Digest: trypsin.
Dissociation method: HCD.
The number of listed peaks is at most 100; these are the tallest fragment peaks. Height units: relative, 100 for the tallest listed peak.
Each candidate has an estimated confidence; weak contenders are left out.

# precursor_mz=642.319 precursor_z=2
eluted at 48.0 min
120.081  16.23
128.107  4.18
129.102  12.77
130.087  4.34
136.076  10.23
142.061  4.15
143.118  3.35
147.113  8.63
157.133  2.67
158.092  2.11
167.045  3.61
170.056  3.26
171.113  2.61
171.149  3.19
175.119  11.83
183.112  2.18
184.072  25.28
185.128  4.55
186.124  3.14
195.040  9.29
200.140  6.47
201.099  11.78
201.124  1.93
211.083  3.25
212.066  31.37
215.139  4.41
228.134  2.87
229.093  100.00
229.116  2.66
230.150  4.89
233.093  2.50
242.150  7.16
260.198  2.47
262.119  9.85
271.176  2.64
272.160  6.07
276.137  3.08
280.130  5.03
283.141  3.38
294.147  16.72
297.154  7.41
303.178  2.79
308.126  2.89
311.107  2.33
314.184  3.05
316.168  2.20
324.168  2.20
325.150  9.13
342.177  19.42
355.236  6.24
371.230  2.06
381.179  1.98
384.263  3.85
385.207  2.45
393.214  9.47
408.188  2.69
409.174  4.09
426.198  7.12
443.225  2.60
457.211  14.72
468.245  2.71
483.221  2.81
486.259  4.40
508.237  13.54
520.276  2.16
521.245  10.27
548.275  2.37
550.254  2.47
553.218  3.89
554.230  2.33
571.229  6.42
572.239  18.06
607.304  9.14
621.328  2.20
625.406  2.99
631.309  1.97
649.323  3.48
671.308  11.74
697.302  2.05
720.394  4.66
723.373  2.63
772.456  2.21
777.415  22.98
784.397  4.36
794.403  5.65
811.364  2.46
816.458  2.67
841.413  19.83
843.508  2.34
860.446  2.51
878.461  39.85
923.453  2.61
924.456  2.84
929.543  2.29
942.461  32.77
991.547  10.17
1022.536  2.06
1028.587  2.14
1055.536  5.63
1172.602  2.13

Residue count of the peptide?
Residues: 11.

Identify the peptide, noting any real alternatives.
NNITGLVDYM(+15.99)K, probability 99%

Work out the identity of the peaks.
* 147.113 = y1
* 294.147 = y2
* 457.211 = y3
* 572.239 = y4
* 671.308 = y5
* 784.397 = y6
* 841.413 = y7
* 942.461 = y8
* 1055.536 = y9
* 229.093 = b2
* 342.177 = b3
* 443.225 = b4
* 129.102 = y1-H2O
* 130.087 = y1-NH3
* 230.150 = y2-CH4SO
* 276.137 = y2-H2O
* 393.214 = y3-CH4SO
* 508.237 = y4-CH4SO
* 554.230 = y4-H2O
* 720.394 = y6-CH4SO
* 777.415 = y7-CH4SO
* 878.461 = y8-CH4SO
* 924.456 = y8-H2O
* 991.547 = y9-CH4SO
* 211.083 = b2-H2O
* 212.066 = b2-NH3
* 324.168 = b3-H2O
* 325.150 = b3-NH3
* 426.198 = b4-NH3
* 483.221 = b5-NH3
* 201.099 = a2
* 314.184 = a3
* 143.118 = int(GL-CO)
* 171.113 = int(GL)
* 200.140 = int(NI-CO)
* 215.139 = int(IT)
* 228.134 = int(NI)
* 272.160 = int(ITG)
* 311.107 = int(YM(+15.99))
* 371.230 = int(TGLV)
* 385.207 = int(GLVD)
* 136.076 = immonium Y

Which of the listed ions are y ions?
y1, y2, y3, y4, y5, y6, y7, y8 and y9.

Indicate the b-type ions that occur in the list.
b2, b3 and b4.

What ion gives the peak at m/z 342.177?
The ion at m/z 342.177 is b3, corresponding to the first 3 residues (NNI), charge 1+.

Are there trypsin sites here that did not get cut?
Count: 0.